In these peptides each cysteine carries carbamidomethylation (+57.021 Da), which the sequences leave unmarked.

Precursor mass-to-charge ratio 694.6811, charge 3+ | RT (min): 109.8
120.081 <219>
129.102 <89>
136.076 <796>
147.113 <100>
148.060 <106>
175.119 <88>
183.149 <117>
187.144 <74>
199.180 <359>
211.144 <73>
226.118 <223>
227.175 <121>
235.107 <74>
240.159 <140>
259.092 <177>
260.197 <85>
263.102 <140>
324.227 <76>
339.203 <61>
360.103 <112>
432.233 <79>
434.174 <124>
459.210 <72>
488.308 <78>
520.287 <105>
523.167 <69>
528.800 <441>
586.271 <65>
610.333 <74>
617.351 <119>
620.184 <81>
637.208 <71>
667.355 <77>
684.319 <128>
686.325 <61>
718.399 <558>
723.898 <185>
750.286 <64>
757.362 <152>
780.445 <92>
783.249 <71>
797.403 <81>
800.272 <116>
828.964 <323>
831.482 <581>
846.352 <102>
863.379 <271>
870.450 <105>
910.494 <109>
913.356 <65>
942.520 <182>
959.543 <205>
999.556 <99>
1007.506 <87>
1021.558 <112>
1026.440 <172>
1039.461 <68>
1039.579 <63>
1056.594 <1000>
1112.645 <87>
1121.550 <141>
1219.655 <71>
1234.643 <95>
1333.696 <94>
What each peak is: 147.113 [y1], 260.197 [y2], 187.144 [y3++], 488.308 [y4], 617.351 [y5], 718.399 [y6], 831.482 [y7], 959.543 [y8], 1056.594 [y9], 528.800 [y9++], 1219.655 [y10], 610.333 [y10++], 1333.696 [y11], 667.355 [y11++], 227.175 [b2], 586.271 [b5], 863.379 [b7], 1026.440 [b8], 129.102 [y1-H2O], 942.520 [y8-NH3], 520.287 [y9-NH3++], 846.352 [b7-NH3], 199.180 [a2], 226.118 [int. PQ], 339.203 [int. PQL], 360.103 [int. N[+0.9840]DE], 459.210 [int. LTED], 523.167 [int. N[+0.9840]DEY], 684.319 [int. PQLTED], 136.076 [imm. Y]
Candidate peptides:
1. LLN[+0.9840]DEYNYPQLTEDILK - 95%
Mods: deamidation on N3 | Calculated monoisotopic mass: 2081.0205 Da | Error: +0.5 ppm | Backbone bonds with an ion: 13 of 16 | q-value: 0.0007 | From protein: Condensin complex subunit 1 (YCS4, Q06156) | Residues: 260-276 | Order taken from the database: N3-E5

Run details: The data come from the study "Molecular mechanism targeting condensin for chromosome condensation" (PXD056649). The sample derives from Saccharomyces cerevisiae. The sample: material: recombinant full-length Sgo1 with condensin holo-complex; treatment: BS3 crosslinking; extract: gel band, GluC then trypsin digest. Proteolytic enzyme: trypsin. The experiment used Orbitrap Fusion Lumos as its mass spectrometer.